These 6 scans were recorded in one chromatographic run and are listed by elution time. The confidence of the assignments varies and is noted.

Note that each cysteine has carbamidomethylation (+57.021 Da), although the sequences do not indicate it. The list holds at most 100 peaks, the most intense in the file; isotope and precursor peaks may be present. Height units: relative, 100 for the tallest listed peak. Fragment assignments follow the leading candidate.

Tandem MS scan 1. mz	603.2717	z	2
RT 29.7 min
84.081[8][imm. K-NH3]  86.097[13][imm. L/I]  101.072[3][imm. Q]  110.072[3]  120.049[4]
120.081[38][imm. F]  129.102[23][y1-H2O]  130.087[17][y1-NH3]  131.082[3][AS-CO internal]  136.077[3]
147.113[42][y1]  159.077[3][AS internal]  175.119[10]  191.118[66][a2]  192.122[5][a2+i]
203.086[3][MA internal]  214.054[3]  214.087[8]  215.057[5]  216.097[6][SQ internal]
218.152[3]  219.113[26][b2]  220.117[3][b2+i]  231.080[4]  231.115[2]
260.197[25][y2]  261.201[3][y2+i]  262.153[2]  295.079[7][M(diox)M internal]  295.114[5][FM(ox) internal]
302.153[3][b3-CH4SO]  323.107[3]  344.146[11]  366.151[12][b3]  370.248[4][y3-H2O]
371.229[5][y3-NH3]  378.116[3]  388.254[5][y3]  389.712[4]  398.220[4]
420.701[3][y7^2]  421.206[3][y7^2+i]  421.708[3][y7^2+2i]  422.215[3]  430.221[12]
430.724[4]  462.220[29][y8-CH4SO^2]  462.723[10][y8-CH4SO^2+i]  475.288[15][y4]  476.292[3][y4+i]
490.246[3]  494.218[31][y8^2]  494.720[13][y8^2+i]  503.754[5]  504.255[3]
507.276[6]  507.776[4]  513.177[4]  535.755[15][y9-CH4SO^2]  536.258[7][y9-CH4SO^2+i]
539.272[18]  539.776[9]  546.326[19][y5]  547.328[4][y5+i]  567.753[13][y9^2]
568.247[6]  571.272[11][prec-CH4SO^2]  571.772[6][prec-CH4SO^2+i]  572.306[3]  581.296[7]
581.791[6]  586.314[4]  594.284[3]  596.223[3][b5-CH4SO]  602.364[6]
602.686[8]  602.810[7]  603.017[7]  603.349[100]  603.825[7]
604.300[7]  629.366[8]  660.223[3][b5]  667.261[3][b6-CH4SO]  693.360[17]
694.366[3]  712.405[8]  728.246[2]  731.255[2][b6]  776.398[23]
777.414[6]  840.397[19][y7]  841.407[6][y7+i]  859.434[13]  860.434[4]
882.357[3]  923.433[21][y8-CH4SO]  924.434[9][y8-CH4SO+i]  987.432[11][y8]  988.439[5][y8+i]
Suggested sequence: AFM(ox)M(diox)MASQIK [about even, 45%]; alternatively AFM(ox)MM(diox)ASQIK [about even, 45%]

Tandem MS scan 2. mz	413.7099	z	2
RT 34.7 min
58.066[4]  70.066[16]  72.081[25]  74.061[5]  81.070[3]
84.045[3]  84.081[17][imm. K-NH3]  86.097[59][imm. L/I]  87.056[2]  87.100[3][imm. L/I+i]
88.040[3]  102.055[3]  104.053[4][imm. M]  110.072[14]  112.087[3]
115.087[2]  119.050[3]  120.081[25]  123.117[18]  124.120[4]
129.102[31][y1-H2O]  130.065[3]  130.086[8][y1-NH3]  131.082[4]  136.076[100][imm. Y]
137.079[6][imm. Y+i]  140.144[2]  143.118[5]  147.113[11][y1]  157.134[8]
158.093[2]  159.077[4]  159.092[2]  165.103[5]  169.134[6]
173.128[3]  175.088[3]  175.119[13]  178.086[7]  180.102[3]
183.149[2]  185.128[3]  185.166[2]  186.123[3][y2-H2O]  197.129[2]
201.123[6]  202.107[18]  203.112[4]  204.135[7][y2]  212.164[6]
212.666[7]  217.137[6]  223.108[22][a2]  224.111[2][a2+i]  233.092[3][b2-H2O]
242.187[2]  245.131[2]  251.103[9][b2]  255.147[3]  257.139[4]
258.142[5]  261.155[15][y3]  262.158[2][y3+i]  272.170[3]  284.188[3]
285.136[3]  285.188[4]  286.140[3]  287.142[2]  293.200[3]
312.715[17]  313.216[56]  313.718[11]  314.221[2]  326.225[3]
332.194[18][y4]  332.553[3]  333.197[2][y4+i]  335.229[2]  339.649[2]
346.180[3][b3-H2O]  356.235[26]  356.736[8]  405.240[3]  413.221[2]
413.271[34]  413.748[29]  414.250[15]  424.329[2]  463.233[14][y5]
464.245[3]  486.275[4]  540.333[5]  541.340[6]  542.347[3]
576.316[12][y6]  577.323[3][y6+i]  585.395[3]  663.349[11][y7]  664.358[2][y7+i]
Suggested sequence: YSLMAGGK [almost certain, 99%]
Modified residues: none
Monoisotopic mass: 825.4055 Da
Precursor error: -0.3 ppm
Explained intensity: 41%
Specificity: one end was not made by the enzyme
Residues whose order the peaks leave open: none

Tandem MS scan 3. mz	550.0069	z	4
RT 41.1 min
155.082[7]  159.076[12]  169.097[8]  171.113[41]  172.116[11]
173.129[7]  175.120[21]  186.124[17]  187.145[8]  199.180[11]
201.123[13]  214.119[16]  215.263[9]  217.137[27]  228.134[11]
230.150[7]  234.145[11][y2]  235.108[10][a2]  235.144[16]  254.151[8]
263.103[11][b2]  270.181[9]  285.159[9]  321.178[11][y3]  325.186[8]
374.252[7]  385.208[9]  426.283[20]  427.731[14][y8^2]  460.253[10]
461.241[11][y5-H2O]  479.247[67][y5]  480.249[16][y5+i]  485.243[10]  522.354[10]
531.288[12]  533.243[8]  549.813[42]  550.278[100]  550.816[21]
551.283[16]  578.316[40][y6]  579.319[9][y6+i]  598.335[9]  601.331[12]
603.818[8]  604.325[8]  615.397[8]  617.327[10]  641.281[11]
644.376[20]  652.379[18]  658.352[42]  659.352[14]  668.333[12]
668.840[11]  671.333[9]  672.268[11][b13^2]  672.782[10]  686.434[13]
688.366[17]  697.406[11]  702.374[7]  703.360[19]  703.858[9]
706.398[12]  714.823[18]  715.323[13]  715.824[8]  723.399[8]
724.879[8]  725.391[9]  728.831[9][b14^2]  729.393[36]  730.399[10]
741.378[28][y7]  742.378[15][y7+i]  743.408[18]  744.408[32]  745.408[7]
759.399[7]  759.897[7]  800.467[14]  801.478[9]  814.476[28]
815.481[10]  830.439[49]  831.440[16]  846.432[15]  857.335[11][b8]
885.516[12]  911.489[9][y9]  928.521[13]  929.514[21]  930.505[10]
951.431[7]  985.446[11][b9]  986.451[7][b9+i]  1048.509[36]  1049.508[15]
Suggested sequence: FDEGDHGVKN(deam)GEGIYVGTSSK [highly likely, 90%]
Modified residues: deamidation on N10
Monoisotopic mass: 2195.9971 Da
Precursor error: +0.6 ppm
Explained intensity: 19%
Residues whose order the peaks leave open: F1-D2, E3-V8, N10-E12, G17-T18, S20-K21

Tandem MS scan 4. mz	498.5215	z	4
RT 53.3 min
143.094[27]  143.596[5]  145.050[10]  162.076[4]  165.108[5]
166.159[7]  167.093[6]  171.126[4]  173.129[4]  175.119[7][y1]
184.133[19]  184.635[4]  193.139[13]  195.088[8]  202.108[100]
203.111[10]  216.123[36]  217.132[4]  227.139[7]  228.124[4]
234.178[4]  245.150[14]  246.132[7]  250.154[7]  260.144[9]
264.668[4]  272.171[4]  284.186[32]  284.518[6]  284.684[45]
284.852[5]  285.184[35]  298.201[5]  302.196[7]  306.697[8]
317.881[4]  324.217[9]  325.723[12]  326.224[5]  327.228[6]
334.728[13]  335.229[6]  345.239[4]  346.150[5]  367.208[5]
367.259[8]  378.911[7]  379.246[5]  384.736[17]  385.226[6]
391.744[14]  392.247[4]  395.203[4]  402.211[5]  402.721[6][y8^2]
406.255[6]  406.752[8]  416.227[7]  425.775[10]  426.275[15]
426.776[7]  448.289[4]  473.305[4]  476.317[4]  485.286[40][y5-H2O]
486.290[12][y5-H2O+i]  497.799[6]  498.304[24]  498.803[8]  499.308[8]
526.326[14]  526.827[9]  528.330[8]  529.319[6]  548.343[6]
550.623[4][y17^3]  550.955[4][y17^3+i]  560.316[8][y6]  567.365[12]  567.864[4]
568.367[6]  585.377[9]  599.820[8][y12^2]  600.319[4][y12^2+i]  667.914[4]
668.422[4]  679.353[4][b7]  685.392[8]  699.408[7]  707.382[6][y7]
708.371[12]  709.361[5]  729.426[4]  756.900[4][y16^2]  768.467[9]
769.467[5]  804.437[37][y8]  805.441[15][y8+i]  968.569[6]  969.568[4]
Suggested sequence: LNIHGGSLSLGHPFGATGVR selected as M+1 [highly likely, 90%]
Modified residues: none
Monoisotopic mass: 1989.0544 Da
Explained intensity: 16%
Residues whose order the peaks leave open: L1-I3, G5-S7, S9-H12, G15-V19

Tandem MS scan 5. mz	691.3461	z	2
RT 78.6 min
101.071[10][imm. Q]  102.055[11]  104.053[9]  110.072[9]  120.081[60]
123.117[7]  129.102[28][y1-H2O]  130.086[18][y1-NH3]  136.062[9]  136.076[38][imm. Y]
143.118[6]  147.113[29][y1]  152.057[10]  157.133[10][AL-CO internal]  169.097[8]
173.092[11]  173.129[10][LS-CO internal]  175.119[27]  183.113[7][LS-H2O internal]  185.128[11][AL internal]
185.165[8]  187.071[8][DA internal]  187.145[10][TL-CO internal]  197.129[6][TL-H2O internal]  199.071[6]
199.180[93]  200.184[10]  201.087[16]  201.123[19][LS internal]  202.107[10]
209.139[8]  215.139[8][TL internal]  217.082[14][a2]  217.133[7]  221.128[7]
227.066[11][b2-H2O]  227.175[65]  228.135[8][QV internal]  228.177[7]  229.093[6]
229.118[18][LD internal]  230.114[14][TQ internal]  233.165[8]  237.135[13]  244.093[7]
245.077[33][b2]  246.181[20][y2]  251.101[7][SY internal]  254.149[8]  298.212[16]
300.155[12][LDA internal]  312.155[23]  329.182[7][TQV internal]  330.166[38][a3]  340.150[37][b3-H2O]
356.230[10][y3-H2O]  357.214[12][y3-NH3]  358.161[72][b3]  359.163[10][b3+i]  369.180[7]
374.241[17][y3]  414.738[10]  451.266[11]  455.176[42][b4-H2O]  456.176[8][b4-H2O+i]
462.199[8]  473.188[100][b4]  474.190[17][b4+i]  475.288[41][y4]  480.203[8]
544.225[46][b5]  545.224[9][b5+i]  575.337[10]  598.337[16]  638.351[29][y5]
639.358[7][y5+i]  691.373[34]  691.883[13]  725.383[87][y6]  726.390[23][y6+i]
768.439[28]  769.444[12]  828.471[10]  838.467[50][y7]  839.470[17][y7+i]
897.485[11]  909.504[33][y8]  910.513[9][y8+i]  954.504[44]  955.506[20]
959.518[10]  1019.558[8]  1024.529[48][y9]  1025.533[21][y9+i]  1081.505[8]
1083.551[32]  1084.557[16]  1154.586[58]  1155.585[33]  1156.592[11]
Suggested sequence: (fo)-DTLDALSYTQVK [highly likely, 85%]; alternatively another sequence or form [less likely, 15%]
Modified residues: formylation on the N-terminus
Monoisotopic mass: 1380.6773 Da
Precursor error: +0.3 ppm
Explained intensity: 56%
Residues whose order the peaks leave open: D1-T2

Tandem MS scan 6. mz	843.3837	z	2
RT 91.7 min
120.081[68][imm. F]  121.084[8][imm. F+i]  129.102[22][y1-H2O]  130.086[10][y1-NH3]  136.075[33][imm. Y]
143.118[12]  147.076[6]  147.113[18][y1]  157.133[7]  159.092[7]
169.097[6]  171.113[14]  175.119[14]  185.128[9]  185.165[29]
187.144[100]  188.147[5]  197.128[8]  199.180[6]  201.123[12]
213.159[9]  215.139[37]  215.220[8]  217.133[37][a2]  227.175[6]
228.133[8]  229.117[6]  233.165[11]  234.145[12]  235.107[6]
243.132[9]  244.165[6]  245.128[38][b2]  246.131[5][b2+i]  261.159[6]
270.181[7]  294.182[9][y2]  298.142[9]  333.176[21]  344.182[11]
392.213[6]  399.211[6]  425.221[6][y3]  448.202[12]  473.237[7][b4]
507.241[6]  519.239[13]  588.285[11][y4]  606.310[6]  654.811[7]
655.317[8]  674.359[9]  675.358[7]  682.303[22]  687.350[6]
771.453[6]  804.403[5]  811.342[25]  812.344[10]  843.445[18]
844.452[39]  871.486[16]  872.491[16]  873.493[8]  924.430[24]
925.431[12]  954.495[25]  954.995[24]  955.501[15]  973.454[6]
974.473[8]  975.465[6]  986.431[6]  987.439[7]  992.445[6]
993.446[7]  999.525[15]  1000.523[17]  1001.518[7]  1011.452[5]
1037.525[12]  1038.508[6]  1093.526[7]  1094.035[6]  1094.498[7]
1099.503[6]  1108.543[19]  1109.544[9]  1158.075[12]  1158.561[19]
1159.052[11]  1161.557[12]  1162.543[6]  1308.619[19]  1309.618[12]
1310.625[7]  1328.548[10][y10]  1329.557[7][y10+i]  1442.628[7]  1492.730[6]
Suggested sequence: PFIDTTYMEYMFK [almost certain, 98%]
Modified residues: none
Monoisotopic mass: 1684.7517 Da
Precursor error: +0.7 ppm
Explained intensity: 22%
Specificity: one end was not made by the enzyme
Residues whose order the peaks leave open: P1-F2, T5-E9

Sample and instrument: Species sampled: Ectocarpus siliculosus. The protease here was trypsin. Fragment spectra were generated by HCD and measured on Q Exactive HF-X.